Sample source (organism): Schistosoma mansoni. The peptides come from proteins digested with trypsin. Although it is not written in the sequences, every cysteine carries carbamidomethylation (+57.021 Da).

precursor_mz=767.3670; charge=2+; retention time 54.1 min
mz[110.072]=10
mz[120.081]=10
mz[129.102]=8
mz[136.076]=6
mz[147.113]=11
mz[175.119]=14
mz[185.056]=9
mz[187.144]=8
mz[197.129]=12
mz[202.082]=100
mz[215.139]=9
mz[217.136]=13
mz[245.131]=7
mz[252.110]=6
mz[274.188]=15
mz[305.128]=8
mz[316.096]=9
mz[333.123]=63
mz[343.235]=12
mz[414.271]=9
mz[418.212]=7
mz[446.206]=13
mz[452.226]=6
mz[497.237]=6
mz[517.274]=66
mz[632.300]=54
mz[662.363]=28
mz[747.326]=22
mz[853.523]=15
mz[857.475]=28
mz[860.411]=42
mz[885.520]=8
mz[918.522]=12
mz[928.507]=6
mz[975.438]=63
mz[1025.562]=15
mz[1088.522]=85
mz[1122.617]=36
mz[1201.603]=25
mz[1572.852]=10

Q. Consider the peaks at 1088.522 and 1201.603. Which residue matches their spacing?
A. It works out to 113.081, which fits leucine or isoleucine (L/I) (residue mass 113.084).

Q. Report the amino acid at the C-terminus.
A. Arginine [R].

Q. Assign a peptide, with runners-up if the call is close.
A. SNMIIDLDDNEVR
Estimated confidence: secure

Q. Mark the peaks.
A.
* 202.082 = b2
* 1088.522 = y9
* 517.274 = y4
* 975.438 = y8
* 333.123 = b3
* 632.300 = y5
* 860.411 = y7
* 1201.603 = y10
* 747.326 = y6
* 274.188 = y2
* 175.119 = y1
* 446.206 = b4
* 217.136 = int MI-CO
* 316.096 = b3-NH3
* 185.056 = b2-NH3
* 305.128 = a3
* 245.131 = int MI
* 418.212 = a4
Looks chimeric with: HNISPLPFGQSPPAPGENVLTK [z=3] - y1 147.113, b2 252.110, b4 452.226, b6 662.363, y8 857.475, y9 928.507, y10 1025.562, y11 1122.617